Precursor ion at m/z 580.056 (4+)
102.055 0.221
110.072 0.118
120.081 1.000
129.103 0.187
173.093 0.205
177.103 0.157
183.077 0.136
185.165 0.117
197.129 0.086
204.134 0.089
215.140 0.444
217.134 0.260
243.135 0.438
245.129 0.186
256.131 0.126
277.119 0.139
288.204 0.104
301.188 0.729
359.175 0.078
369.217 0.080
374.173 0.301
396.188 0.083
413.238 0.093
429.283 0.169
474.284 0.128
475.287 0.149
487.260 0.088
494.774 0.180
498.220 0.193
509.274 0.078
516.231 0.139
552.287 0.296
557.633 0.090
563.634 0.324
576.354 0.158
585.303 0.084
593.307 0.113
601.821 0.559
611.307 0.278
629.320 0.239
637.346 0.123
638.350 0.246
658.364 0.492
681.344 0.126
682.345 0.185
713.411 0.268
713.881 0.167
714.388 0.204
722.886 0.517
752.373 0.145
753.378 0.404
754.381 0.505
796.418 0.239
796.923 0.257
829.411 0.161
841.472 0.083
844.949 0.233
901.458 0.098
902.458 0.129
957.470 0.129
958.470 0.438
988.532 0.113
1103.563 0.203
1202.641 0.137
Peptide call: IELDGTPFEIVDFQHFKPGK
Assignment confidence: 0.99
Mods: none
Chemical formula: C109H161N25O31
Monoisotopic mass: 2316.1790 Da
Intensity explained: 67%
Backbone bonds with an ion: 14 of 19
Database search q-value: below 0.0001
Source protein: Elongation factor P (efp, Q72BH0)
Neutral mass: 2316.195 Da
Order not shown by the fragments: I1-E2, L3-T6, G19-K20
Fragment annotation: 204.13 = y2 | 301.19 = y3 | 429.28 = y4 | 576.35 = y5 | 713.41 = y6 | 841.47 = y7 | 988.53 = y8 | 494.77 = y8++ | 1103.56 = y9 | 552.29 = y9++ | 1202.64 = y10 | 601.82 = y10++ | 658.36 = y11++ | 722.89 = y12++ | 796.42 = y13++ | 844.95 = y14++ | 563.63 = y14+++ | 243.14 = b2 | 629.32 = b6 | 129.10 = y1-H2O | 593.31 = y10-NH3++ | 713.88 = y12-H2O++ | 611.31 = b6-H2O | 215.14 = a2 | 217.13 = internal-PF-CO | 245.13 = internal-PF | 256.13 = internal-GTP | 277.12 = internal-FE | 374.17 = internal-PFE | 487.26 = internal-PFEI | 102.06 = immonium E | 110.07 = immonium H | 120.08 = immonium F | 714.39 = y12-H2O++ iso1 | 796.92 = y13++ iso1

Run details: Organisms in this study: Nitratidesulfovibrio vulgaris str. Hildenborough and Methanococcus maripaludis S2. The study examines how membrane proteins change when the methanogenic archaeon Methanococcus maripaludis grows in syntrophic coculture with the bacterium Desulfovibrio vulgaris. Monocultures of each partner and cocultures were grown anaerobically in CCMA medium to stationary phase, in 5 biological replicates each, and analysed by label-free proteomics. Proteolysis was carried out with trypsin. Mass spectrometer Orbitrap Exploris 480, fragmentation HCD.